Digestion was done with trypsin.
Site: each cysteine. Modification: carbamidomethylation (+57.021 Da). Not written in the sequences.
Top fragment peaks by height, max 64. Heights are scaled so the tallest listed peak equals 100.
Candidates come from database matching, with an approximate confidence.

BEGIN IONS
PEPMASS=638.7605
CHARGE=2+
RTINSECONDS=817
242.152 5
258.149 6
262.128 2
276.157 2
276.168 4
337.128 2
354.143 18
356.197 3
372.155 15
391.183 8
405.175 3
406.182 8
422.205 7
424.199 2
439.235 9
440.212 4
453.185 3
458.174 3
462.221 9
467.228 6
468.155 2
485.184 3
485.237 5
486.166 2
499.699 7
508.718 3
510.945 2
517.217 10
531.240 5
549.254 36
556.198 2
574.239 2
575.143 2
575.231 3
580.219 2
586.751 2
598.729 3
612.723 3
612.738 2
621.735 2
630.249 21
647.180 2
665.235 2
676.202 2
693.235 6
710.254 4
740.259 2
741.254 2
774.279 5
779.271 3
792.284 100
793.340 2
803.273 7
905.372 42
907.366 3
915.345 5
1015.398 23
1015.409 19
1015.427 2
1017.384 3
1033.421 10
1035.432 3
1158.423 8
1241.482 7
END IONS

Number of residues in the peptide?
Number of residues: 10.

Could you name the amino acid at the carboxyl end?
Lysine, written K.

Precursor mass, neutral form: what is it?
Subtract 1.00728 from the m/z and multiply the result by 2: 1275.506 Da.

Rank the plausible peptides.
ENQIY[Phospho]SADEK
How sure: near certain

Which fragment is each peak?
792.284 (y6+), 905.372 (y7+), 549.254 (y5+), 630.249 (prec-NH3++), 1015.409 (y8-H2O+), 354.143 (b3-H2O+), 372.155 (b3+), 517.217 (y8++), 1033.421 (y8+), 462.221 (y4+), 391.183 (y3+), 467.228 (b4-H2O+), 258.149 (y2-H2O+), 485.237 (b4+), 531.240 (y5-H2O+), 242.152 (int(QI)), 774.279 (y6-H2O+), 710.254 (b5-H2O+), 453.185 (y7++), 356.197 (int(NQI)), 485.184 (int(QIY[Phospho])), 276.157 (y2+), 574.239 (y9++)

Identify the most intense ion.
m/z 792.284 = y6+; the last 6 residues (YSADEK), charge 1+.

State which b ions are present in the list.
b3 and b4.

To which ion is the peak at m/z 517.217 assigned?
The annotation at m/z 517.217 is y8++, which stands for the last 8 residues (QIYSADEK), charge 2+.